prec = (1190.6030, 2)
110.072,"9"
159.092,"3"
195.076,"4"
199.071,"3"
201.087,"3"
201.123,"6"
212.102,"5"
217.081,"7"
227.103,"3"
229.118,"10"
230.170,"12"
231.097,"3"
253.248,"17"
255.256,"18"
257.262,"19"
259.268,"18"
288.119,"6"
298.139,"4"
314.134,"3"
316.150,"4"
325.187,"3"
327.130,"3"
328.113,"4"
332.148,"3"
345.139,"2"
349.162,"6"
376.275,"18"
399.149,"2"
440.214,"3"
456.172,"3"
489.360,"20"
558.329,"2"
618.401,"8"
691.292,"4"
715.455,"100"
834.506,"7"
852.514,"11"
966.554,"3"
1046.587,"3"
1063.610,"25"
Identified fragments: 376.28 [y1 +K[TMT6plex]], 489.36 [y2 +L], 618.40 [y3 +E], 715.46 [y4 +P], 852.51 [y5 +H], 966.55 [y6 +N], 1063.61 [y7 +P], 229.12 [b2 +VE], 316.15 [b3 +S], 834.51 [y5-H2O], 1046.59 [y7-NH3], 298.14 [b3-H2O], 201.12 [a2], 199.07 [int(ES-H2O)], 201.09 [int(EA)], 212.10 [int(NP)], 217.08 [int(ES)], 227.10 [int(PE)], 231.10 [int(TE)], 288.12 [int(SEA)], 314.13 [int(TET-H2O)], 332.15 [int(TET)], 345.14 [int(SEAG)], 349.16 [int(PNH)], 110.07 [H immonium], 159.09 [W immonium], 230.17 [tag ion]
Ranking:
#1 VESEAGLTETWNPNHPELK[TMT6plex]: 99%
Mods: a TMT 6/10/11-plex tag on K19; Error: +0.2 ppm; Bonds covered: 9 of 18; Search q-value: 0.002; Precursor neutral mass: 2379.191 Da

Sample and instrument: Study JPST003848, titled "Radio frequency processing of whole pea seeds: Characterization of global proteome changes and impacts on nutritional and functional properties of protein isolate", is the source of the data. Sample origin: Lathyrus oleraceus subsp. oleraceus. Recorded for this sample: material: seed protein isolate. Peptides were produced with trypsin as the protease. Recorded on Q Exactive.